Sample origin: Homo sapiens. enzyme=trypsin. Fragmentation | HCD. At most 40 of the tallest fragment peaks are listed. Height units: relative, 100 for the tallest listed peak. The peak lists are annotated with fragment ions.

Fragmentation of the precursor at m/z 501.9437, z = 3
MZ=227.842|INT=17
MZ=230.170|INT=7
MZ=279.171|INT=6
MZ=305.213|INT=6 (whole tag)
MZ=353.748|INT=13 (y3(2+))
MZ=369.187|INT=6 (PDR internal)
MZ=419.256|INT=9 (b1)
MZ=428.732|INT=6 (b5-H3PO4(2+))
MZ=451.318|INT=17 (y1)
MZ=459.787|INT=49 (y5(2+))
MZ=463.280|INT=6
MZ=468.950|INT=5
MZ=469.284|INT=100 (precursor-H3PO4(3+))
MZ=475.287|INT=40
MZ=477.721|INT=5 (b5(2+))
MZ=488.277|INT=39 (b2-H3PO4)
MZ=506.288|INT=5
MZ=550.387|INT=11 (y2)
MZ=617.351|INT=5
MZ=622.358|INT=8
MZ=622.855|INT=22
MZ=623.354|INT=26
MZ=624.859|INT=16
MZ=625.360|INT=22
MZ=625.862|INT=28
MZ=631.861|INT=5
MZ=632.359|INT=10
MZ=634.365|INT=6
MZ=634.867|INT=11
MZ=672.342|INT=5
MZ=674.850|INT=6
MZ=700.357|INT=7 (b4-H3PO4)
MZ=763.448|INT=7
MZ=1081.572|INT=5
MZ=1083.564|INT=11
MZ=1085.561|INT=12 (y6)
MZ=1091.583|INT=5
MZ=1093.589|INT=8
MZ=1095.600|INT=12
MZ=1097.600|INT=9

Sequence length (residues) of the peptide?
7 residues in total.

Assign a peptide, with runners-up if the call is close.
(+304.21)-NS(+79.97)PDRVK(+304.21)
Posterior probability: 99%